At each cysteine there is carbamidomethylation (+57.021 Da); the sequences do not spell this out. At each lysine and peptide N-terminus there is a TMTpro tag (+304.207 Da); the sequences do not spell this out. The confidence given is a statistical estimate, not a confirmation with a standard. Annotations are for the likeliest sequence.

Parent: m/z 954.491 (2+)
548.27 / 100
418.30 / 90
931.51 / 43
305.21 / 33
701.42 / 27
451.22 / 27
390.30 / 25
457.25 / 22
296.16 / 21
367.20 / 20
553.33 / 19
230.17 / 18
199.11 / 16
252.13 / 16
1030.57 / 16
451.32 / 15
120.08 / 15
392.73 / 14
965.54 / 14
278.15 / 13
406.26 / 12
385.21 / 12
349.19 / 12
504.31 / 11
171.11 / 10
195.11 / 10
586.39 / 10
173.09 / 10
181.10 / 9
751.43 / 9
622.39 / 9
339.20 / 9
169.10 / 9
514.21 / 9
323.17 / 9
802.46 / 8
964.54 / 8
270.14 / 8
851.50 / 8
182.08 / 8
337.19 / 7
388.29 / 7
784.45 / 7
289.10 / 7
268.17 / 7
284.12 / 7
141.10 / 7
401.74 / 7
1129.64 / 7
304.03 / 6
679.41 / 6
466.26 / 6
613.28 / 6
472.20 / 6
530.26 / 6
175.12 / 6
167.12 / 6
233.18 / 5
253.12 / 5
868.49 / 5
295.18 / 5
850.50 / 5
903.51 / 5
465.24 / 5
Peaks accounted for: 141.10 = int(PA-CO), 167.12 = int(PP-CO), 169.10 = int(PA), 171.11 = int(PT-CO), 173.09 = int(TA), 181.10 = int(PT-H2O), 182.08 = y1, 195.11 = int(PP), 199.11 = int(PT), 252.13 = int(PTA-H2O), 253.12 = y2, 270.14 = int(PTA), 278.15 = int(PPT-H2O), 284.12 = int(PAD), 296.16 = int(PPT), 305.21 = tag ion, 367.20 = int(APPT), 390.30 = a1, 418.30 = b1, 451.22 = y4, 514.21 = int(PADTE), 530.26 = y5-H2O, 548.27 = y5, 586.39 = b3, 613.28 = int(PADTEV), 701.42 = b4, 784.45 = b5-H2O, 802.46 = b5, 903.51 = a6, 931.51 = b6, 1030.57 = b7, 1129.64 = b8
Matches:
#1 LPADTEVVCAPPTAY (99%)
Formula: C79[13C]7H135N17[15N]2O27S
Calculated mass: 1906.9671 Da
Bonds covered: 11 of 14
Precursor neutral mass: 1906.967 Da

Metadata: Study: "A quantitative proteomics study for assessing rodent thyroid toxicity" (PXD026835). The sample material stems from Rattus norvegicus. Recorded for this sample: strain: Wistar (RjHan:WI), male; material: liver; fraction: 1. Proteins were proteolysed with trypsin. Acquisition details: instrument Q Exactive HF, fragmentation HCD.